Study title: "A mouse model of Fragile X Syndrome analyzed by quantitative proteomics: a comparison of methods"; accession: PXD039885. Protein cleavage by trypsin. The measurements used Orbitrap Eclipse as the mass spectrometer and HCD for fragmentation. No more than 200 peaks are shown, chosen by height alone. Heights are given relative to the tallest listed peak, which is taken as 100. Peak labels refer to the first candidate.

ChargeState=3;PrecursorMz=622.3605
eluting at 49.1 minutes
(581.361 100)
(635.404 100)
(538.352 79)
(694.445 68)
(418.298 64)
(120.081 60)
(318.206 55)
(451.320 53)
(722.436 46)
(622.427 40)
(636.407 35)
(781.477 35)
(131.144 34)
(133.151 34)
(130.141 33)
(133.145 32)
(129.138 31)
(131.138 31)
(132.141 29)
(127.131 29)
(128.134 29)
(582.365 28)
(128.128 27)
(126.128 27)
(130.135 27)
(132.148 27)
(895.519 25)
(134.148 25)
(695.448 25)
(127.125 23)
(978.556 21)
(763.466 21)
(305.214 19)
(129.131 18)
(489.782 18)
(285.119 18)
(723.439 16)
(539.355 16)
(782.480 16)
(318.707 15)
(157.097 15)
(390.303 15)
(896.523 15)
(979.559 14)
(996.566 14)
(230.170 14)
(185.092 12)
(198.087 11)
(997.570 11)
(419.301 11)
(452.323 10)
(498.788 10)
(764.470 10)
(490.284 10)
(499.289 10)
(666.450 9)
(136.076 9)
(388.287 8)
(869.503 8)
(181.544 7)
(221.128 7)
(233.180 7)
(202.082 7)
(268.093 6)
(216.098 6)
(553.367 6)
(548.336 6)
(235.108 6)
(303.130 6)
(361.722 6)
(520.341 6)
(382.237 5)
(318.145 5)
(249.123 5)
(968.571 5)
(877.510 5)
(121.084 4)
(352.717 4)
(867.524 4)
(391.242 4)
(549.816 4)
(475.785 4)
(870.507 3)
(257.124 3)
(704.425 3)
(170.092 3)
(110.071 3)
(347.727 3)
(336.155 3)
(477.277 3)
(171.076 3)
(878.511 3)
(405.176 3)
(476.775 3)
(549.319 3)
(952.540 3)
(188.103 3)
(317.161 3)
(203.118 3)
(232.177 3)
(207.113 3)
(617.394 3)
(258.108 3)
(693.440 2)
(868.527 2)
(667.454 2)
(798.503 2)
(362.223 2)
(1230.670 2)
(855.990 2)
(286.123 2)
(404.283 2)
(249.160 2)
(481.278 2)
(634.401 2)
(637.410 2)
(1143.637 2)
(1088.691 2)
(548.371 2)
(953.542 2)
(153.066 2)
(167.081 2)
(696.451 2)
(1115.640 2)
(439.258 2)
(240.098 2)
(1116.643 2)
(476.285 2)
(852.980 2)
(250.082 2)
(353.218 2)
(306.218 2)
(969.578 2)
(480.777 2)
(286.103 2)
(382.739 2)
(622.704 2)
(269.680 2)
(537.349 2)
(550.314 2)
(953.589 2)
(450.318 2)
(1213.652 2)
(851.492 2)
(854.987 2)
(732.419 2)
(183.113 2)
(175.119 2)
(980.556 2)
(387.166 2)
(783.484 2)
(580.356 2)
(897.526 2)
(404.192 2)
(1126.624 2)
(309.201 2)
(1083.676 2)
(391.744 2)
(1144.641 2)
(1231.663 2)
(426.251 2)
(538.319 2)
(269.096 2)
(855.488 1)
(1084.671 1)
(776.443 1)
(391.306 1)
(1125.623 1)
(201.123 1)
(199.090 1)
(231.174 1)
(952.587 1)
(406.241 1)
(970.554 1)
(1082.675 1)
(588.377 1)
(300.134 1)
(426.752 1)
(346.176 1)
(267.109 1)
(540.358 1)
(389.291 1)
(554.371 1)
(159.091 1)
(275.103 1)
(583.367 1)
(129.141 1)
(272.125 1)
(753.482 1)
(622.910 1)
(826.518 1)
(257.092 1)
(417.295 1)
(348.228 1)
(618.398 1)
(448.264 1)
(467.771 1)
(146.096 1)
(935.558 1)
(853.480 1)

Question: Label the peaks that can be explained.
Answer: 451.320 y1 +K(tmtpro); 538.352 y2 +S; 269.680 y2(2+); 635.404 y3 +P; 318.206 y3(2+); 722.436 y4 +S; 361.722 y4(2+); 869.503 y5 +F; 970.554 y6 +T; 418.298 b1 +(tmtpro)-I; 581.361 b2 +Y; 694.445 b3 +I; 781.477 b4 +S; 895.519 b5 +N; 996.566 b6 +T; 1143.637 b7 +F; 1230.670 b8 +S; 520.341 y2-18; 617.394 y3-18; 309.201 y3-18(2+); 704.425 y4-18; 352.717 y4-18(2+); 851.492 y5-18; 426.251 y5-18(2+); 952.540 y6-18; 476.775 y6-18(2+); 763.466 b4-18; 877.510 b5-18; 978.556 b6-18; 1125.623 b7-18; 390.303 a1; 553.367 a2; 666.450 a3; 753.482 a4; 867.524 a5; 968.571 a6; 1115.640 a7; 157.097 int. SP-28; 167.081 int. SP-18; 183.113 int. IS-18; 185.092 int. SP; 188.103 int. NT-28; 198.087 int. NT-18; 201.123 int. IS; 202.082 int. SN; 207.113 int. FS-28; 216.098 int. NT; 221.128 int. TF-28; 235.108 int. FS; 249.123 int. TF; 272.125 int. SPS; 285.119 int. SNT-18; 303.130 int. SNT; 318.145 int. TFS-18; 336.155 int. TFS; 120.081 Imm-F; 136.076 Imm-Y; 305.214 cleaved tag; 126.128 reporter ion; 127.125 reporter ion; 127.131 reporter ion; 128.128 reporter ion; 128.134 reporter ion; 129.131 reporter ion; 129.138 reporter ion; 129.141 reporter ion; 130.135 reporter ion; 130.141 reporter ion; 131.138 reporter ion; 131.144 reporter ion; 132.141 reporter ion; 132.148 reporter ion; 133.145 reporter ion; 133.151 reporter ion; 134.148 reporter ion; 121.084 Imm-F iso1; 199.090 int. NT-18 iso1; 286.123 int. SNT-18 iso1; 306.218 cleaved tag iso1; 318.707 y3(2+) iso1; 353.218 y4-18(2+) iso1; 362.223 y4(2+) iso1; 391.306 a1 iso1; 419.301 b1 iso1; 426.752 y5-18(2+) iso1; 452.323 y1 iso1; 477.277 y6-18(2+) iso1; 539.355 y2 iso1; 540.358 y2 iso2; 554.371 a2 iso1; 582.365 b2 iso1; 583.367 b2 iso2; 618.398 y3-18 iso1; 636.407 y3 iso1; 637.410 y3 iso2; 667.454 a3 iso1; 695.448 b3 iso1; 696.451 b3 iso2; 723.439 y4 iso1; 764.470 b4-18 iso1; 782.480 b4 iso1; 783.484 b4 iso2; 868.527 a5 iso1; 870.507 y5 iso1; 878.511 b5-18 iso1; 896.523 b5 iso1; 897.526 b5 iso2; 953.542 y6-18 iso1; 969.578 a6 iso1; 979.559 b6-18 iso1; 980.556 b6-18 iso2; 997.570 b6 iso1; 1116.643 a7 iso1; 1126.624 b7-18 iso1; 1144.641 b7 iso1; 1231.663 b8 iso1

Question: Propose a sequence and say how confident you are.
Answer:
1. (tmtpro)-IYISNTFSPSK(tmtpro)	almost certain

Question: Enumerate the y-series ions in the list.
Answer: y1, y2, y3, y4, y5 and y6.

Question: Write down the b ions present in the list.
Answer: b1, b2, b3, b4, b5, b6, b7 and b8.

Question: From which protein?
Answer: SWI/SNF-related matrix-associated actin-dependent regulator of chromatin subfamily D member 2 (Smarcd2, Q99JR8), residues 196 to 206.

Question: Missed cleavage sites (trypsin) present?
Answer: Zero.